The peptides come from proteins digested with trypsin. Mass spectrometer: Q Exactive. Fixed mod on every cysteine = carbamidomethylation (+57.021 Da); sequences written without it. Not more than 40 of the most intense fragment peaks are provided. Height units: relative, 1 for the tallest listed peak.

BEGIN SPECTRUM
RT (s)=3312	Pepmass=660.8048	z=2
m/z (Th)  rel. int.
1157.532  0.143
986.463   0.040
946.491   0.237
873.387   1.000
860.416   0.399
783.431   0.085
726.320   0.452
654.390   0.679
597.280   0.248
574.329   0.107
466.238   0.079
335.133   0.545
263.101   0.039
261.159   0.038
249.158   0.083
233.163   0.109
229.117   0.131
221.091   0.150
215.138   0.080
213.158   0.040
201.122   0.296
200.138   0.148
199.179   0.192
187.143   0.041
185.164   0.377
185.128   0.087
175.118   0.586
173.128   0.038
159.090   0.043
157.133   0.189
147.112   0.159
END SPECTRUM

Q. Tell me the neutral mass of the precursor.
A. Applying (m/z − 1.00728) × 2 yields 1319.595 Da.

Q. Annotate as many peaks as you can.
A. 175.118 (y1 +R); 466.238 (y3 +YQ); 597.280 (y4 +M); 726.320 (y5 +E); 873.387 (y6 +F); 986.463 (y7 +L); 1157.532 (y9 +GN); 221.091 (b2 +YG); 335.133 (b3 +N); 233.163 (int LF-CO); 261.159 (int LF)

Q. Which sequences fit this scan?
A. YGNLFEMYQR
Match confidence: near certain
Other contenders: none close

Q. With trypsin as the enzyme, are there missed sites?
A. No.

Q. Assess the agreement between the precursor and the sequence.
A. The calculated m/z equals 660.8057; accordingly, the error equals -1.4 ppm.